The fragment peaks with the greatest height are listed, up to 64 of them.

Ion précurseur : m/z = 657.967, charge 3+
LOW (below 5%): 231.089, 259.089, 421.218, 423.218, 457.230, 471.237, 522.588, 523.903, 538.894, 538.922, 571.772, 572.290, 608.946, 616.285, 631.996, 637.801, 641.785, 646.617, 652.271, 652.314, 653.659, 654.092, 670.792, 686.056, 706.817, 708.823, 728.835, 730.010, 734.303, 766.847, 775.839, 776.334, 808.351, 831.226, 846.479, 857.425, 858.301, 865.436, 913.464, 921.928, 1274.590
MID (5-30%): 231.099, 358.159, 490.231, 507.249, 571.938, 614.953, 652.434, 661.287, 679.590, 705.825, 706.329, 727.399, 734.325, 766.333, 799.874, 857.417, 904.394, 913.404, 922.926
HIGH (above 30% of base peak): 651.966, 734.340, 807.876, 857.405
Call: EEVFGHMETAFRDFEK - very strong, 99%
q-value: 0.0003
From protein: Pyruvate synthase subunit PorA (NEF87_002874, A0ABY6HVV1)
Position in protein: 239-254
Organism: Candidatus Lokiarchaeum
Neutral mass: 1970.879 Da
Order not fixed by the main ion series: H6-M7, T9-A10, F11-D13, F14-E15
Assignments: y3 423.218 | y6 2+ 421.218 | y8 2+ 507.249 | y9 2+ 571.772 | y11 2+ 705.825 | y12 2+ 734.340 | y13 2+ 807.876 | y14 2+ 857.405 | y14 3+ 571.938 | y15 2+ 921.928 | y15 3+ 614.953 | b2 259.089 | b3 358.159 | b15 2+ 913.404 | b12-H2O 2+ 708.823 | b13-H2O 2+ 766.333 | b15-H2O 2+ 904.394 | a2 231.099 | precursor-H2O 3+ 651.966 | y11 2+ iso1 706.329

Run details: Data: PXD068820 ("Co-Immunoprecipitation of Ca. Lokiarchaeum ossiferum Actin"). Source species: Candidatus Lokiarchaeum ossiferum. The sample: material: formaldehyde-crosslinked cell lysate; treatment: anti-Lokiactin antibody pull-down; extract: immunoprecipitation, on-bead digest. Proteins were cut into peptides with trypsin. The measurements were made on timsTOF HT.